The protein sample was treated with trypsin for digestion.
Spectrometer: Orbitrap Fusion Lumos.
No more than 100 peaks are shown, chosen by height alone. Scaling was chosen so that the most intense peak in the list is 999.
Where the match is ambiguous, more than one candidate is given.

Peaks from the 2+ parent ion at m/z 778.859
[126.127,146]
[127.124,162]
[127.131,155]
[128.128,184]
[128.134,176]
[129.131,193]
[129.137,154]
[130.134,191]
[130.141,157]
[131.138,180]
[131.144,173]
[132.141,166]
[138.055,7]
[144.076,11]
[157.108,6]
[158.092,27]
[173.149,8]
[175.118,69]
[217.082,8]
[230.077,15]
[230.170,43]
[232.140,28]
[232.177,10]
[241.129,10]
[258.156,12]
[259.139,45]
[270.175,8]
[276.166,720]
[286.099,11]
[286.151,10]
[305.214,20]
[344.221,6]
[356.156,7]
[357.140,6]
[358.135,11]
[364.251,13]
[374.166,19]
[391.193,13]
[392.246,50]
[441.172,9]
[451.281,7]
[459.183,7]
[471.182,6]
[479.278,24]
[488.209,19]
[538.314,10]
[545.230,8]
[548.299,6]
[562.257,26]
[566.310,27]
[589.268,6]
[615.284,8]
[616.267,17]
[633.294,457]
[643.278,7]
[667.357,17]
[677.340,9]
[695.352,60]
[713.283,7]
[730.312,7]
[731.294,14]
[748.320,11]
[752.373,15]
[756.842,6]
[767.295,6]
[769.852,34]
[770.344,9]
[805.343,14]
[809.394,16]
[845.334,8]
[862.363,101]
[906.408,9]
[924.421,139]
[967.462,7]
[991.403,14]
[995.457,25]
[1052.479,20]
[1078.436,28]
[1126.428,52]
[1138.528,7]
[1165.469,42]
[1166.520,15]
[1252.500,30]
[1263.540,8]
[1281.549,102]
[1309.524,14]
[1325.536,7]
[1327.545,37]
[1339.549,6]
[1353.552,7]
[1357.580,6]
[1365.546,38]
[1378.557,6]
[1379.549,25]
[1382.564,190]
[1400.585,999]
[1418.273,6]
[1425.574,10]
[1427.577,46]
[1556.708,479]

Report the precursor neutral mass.
Evaluating 2 × (m/z − 1.00728) gives 1555.703 Da.

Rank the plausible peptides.
1) (+304.21)-SSSEGGDAGNDTR (confidence 0.99)

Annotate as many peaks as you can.
276.17: y2
1556.71: precursor
633.29: y6
129.13: reporter
130.13: reporter
128.13: reporter
131.14: reporter
128.13: reporter
131.14: reporter
132.14: reporter
127.12: reporter
130.14: reporter
127.13: reporter
129.14: reporter
126.13: reporter
924.42: b7
1281.55: b11
862.36: y9
175.12: y1
695.35: b4
392.25: b1
259.14: y2-NH3
1165.47: y12
769.85: precursor-H2O++
1078.44: y11
158.09: y1-NH3
566.31: b3
562.26: y5
995.46: b8
479.28: b2
1052.48: b9
305.21: intact tag
374.17: y3-NH3
488.21: y4-NH3
667.36: a4
616.27: y6-NH3
809.39: b6
230.08: int(ND)
752.37: b5
1166.52: b10
731.29: y7-NH3
991.40: y10
805.34: y8
391.19: y3
364.25: a1
258.16: y2-H2O
358.14: int(DAGN)
748.32: y7
538.31: a3
906.41: b7-H2O
677.34: b4-H2O
615.28: y6-H2O
217.08: int(SE)
845.33: y9-NH3
1263.54: b11-H2O
545.23: y5-NH3
730.31: y7-H2O
1138.53: a10
967.46: a8
451.28: a2
157.11: y1-H2O
548.30: b3-H2O

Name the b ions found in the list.
b1, b2, b3, b4, b5, b6, b7, b8, b9, b10 and b11.

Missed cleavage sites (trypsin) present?
None were missed.

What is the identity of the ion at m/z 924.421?
That's b7 at m/z 924.421, in other words the first 7 residues (SSSEGGD), charge 1+.

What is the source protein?
Hepatoma-derived growth factor-related protein 3 (Hdgfl3, Q9JMG7), residues 177 to 189.